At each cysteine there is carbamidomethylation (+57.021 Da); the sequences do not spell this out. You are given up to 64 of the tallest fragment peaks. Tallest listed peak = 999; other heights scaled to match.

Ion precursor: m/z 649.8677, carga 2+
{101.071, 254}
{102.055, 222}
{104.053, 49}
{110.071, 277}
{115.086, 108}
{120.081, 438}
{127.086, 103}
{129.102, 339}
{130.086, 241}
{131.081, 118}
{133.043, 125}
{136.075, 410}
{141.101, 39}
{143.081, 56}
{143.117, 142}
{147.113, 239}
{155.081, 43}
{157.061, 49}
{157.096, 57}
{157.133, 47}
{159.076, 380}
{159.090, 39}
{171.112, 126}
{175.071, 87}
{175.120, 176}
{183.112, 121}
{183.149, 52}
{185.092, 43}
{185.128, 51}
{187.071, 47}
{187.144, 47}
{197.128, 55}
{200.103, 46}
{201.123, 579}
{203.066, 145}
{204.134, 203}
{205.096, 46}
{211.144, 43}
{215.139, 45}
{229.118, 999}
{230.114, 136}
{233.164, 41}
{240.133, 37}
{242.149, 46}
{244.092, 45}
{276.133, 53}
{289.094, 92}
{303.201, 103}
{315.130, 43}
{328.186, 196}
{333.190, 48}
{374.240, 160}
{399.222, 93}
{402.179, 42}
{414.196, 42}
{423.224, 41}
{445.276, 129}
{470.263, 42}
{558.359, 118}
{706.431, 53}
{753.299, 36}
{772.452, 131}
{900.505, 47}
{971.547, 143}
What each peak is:
| m/z | ion |
|---|---|
| 101.071 | Imm-Q |
| 102.055 | Imm-E |
| 129.102 | y1-H2O |
| 130.086 | y1-NH3 |
| 147.113 | y1 |
| 201.123 | a2 |
| 204.134 | y2 |
| 229.118 | b2 |
| 242.149 | internal AAV |
| 303.201 | y3 |
| 315.130 | internal AQD |
| 328.186 | b3 |
| 374.240 | y4 |
| 399.222 | b4 |
| 414.196 | internal VAQD |
| 445.276 | y5 |
| 558.359 | y6 |
| 772.452 | y8 |
| 900.505 | y9 |
| 971.547 | y10 |
Proposed peptides:
  VEVAQDVLAAVGK (prob. 99%)
Modified residues: none
Elemental formula: C57H99N15O19
Calculated mass: 1297.7242 Da
From protein: Dehydrogenase/reductase SDR family member 7B (DHRS7B, Q6IAN0)
Organism: Homo sapiens
Precursor neutral mass: 1297.721 Da
Residues the ladder does not order: V1-E2, D6-V7

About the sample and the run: Species of origin: Homo sapiens. Conditions of this sample: clinical group: rheumatoid arthritis; material: CD19+ B cells; treatment: tocilizumab; time: 4 months; method: LC-MS/MS Q Exactive. Fragmentation: HCD.